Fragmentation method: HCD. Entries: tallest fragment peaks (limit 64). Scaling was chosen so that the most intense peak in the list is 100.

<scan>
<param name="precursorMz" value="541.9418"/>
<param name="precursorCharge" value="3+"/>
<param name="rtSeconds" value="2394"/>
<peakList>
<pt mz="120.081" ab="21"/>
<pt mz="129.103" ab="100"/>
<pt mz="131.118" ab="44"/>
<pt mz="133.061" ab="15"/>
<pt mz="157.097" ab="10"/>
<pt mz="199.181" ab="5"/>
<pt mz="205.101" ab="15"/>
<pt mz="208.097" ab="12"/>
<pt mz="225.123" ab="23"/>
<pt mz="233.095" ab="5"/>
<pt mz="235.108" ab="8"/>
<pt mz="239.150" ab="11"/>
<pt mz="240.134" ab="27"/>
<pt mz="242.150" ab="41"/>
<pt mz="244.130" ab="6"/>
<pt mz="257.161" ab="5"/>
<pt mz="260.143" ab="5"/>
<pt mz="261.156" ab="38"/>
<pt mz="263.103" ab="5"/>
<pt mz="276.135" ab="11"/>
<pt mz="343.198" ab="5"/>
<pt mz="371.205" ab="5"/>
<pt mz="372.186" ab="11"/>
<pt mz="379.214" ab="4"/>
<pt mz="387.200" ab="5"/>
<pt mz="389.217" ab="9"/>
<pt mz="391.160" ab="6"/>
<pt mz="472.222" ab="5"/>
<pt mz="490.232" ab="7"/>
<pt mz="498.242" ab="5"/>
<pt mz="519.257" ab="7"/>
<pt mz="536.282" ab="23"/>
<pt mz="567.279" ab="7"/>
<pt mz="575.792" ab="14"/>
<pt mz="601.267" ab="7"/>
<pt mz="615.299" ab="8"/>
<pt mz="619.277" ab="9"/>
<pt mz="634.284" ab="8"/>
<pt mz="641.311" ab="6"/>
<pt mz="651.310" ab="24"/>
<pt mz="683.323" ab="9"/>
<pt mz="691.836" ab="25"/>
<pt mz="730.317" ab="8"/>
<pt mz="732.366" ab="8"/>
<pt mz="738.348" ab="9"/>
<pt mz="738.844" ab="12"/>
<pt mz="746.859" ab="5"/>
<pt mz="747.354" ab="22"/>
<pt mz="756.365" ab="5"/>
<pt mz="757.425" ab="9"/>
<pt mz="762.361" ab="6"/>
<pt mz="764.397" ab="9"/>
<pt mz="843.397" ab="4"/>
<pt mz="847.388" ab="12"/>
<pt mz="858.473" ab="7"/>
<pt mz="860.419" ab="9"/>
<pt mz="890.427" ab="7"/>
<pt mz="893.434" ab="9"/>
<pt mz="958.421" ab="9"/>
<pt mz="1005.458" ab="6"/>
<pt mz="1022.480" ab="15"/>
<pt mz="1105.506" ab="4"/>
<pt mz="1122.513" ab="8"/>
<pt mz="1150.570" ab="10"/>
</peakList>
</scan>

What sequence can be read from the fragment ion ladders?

Converting the precursor at m/z 541.9418 (3+) to neutral mass gives 1622.804 Da.

y ladder from the C-terminus, baseline water + proton = 19.018:
y1 133.061: +114.043 = N
y2 261.156: +128.095 = K
y3 389.217: +128.061 = Q
y4 536.282: +147.065 = F
y5 651.310: +115.028 = D
y6 764.397: +113.087 = L/I
y7 893.434: +129.037 = E
y8 1022.480: +129.046 = E
y9 1150.570: +128.090 = K
Beyond the last y ion, up to the whole peptide (MH+): 473.24 = unidentified residues

b series, reading in from the N-terminus, initial value a proton (1.007):
b2 242.150: +241.143 = a gap that may be L/I + Q (this step gives no order)
b3 343.198: +101.048 = T
b? 860.419: +517.221 = unidentified residues

From b 343.198, y 1150.570 and the neutral mass: 131.05 = M

Reading, N- to C-terminus: [241.143]TMKEELDFQKN (unresolved stretches are given as masses). Read L as L or I.

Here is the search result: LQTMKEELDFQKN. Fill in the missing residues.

LQ accounts for the 241.143 gap (calc. 241.143).
The whole peptide comes to 1622.797 Da, against 1622.804 measured.

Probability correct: 0.99
Fragment assignments:
ion	m/z
imm. F	120.081
y1	133.061
internal TM-CO	205.101
b2-NH3	225.123
internal TM	233.095
internal DF-CO	235.108
b2	242.150
y2-NH3	244.130
internal QK	257.161
internal MK	260.143
y2	261.156
internal DF	263.103
internal FQ	276.135
b3	343.198
y3-H2O	371.205
y3-NH3	372.186
y3	389.217
internal DFQ	391.160
internal TMKE	490.232
y4-NH3	519.257
y4	536.282
y9-NH3++	567.279
y9++	575.792
y5-NH3	634.284
y10++	641.311
y5	651.310
y11-NH3++	683.323
y11++	691.836
y12-H2O++	746.859
y6	764.397
b7-NH3	843.397
b7	860.419
y7	893.434
y8-NH3	1005.458
y8	1022.480
y9	1150.570